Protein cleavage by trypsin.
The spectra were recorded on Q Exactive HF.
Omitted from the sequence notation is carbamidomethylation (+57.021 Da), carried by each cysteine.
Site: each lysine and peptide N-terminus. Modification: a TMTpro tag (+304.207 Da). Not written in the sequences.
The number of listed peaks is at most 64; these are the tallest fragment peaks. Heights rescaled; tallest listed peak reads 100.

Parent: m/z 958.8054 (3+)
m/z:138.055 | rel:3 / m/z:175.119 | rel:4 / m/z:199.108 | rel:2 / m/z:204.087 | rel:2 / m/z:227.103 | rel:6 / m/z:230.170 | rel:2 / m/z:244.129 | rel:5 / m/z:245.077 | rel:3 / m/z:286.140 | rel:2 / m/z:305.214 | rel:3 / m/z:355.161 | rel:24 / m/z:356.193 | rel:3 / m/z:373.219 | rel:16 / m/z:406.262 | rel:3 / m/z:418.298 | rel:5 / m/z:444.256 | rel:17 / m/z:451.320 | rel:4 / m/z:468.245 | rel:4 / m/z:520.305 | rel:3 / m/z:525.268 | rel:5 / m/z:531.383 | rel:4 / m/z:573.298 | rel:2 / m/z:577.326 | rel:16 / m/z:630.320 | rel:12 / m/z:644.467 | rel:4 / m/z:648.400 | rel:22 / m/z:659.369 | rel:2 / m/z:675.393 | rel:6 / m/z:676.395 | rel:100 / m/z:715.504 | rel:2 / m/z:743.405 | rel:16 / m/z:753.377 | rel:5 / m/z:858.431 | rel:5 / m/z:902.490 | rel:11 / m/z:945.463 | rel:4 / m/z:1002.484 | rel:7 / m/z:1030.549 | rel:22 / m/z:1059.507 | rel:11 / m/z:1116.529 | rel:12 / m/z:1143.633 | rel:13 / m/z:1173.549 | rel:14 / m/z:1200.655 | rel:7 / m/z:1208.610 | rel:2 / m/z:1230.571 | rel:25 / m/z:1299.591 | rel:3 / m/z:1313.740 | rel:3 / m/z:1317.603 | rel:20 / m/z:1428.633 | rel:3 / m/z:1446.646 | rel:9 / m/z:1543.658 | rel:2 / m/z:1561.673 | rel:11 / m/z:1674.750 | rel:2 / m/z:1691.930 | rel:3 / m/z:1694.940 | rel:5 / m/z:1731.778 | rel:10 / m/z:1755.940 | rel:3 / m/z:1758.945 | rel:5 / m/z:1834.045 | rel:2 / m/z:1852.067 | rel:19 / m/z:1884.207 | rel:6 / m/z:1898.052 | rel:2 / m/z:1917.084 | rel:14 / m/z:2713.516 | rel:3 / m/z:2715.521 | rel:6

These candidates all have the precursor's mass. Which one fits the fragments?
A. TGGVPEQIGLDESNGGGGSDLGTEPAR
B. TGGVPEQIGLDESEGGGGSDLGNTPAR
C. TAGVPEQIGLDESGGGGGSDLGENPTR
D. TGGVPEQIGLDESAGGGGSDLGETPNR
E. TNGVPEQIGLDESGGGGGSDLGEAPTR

E, sequence TNGVPEQIGLDESGGGGGSDLGEAPTR. Matched b and y ion counts: 14 for A, 6 for B, 3 for C, 5 for D and 27 for E.

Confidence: 0.99
Ions assigned: 175.12 is y1, 373.22 is y3, 444.26 is y4, 573.30 is y5, 630.32 is y6, 743.41 is y7, 858.43 is y8, 945.46 is y9, 1002.48 is y10, 1059.51 is y11, 1116.53 is y12, 1173.55 is y13, 1230.57 is y14, 1317.60 is y15, 1446.65 is y16, 1561.67 is y17, 1674.75 is y18, 1731.78 is y19, 406.26 is b1, 520.31 is b2, 577.33 is b3, 676.40 is b4, 902.49 is b6, 1030.55 is b7, 1143.63 is b8, 1200.66 is b9, 1313.74 is b10, 356.19 is y3-17, 1299.59 is y15-18, 1428.63 is y16-18, 1543.66 is y17-18, 659.37 is b4-17, 648.40 is a4, 199.11 is internal-PT, 227.10 is internal-PE, 245.08 is internal-DE, 286.14 is internal-GLD, 355.16 is internal-PEQ, 468.25 is internal-PEQI, 525.27 is internal-PEQIG, 305.21 is intact tag